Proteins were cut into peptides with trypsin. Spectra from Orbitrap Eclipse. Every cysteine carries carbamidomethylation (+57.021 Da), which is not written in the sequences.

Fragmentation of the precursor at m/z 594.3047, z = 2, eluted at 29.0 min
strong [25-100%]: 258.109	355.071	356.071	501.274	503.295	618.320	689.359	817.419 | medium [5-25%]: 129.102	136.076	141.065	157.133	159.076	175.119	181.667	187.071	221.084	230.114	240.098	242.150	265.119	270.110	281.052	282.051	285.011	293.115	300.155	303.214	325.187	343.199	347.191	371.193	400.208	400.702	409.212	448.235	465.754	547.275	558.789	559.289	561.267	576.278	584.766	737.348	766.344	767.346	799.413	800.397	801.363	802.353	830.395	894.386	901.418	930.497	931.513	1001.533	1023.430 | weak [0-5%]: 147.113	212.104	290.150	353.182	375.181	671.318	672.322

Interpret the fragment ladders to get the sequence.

Given a precursor m/z of 594.3047 and a charge of 2+, the neutral mass equals 1186.595 Da.

We read the y series from the C-terminus, starting from water plus a proton (19.018):
y1 147.113: +128.095 = K
y2 303.214: +156.101 = R
y4 503.295: +200.081 = maybe A + E; order not shown
y5 618.320: +115.025 = D
y6 689.359: +71.039 = A
y7 817.419: +128.060 = Q
y8 930.497: +113.078 = L/I
y9 1001.533: +71.036 = A
What is left from the last y ion to MH+: 186.07 = maybe W, or A + D, or E + G; order not shown

b series (read from the N-terminus; start 1.007, a proton):
b? 187.071: +186.064 = maybe W, or A + D, or E + G; order not shown
b? 258.109: +71.038 = A
b? 371.193: +113.084 = L/I

From these steps alone: <gap 186.064>ALQAD<gap 200.081>RK. L is written for L/I.

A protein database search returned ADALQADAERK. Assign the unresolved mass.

AD accounts for the 186.064 gap (calc. 186.064).
AE accounts for the 200.081 gap (calc. 200.080).
The whole peptide comes to 1186.594 Da, against 1186.595 measured.

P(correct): 99%
Peak identities: 147.11 y1, 303.21 y2, 503.30 y4, 618.32 y5, 689.36 y6, 817.42 y7, 409.21 y7++, 930.50 y8, 465.75 y8++, 1001.53 y9, 501.27 y9++, 558.79 y10++, 187.07 b2, 258.11 b3, 371.19 b4, 129.10 y1-H2O, 799.41 y7-H2O, 800.40 y7-NH3, 400.21 y7-H2O++, 400.70 y7-NH3++, 240.10 b3-H2O, 353.18 b4-H2O, 159.08 a2, 230.11 a3, 343.20 a4, 242.15 internal LQ, 300.16 internal DAL, 559.29 y10++ iso1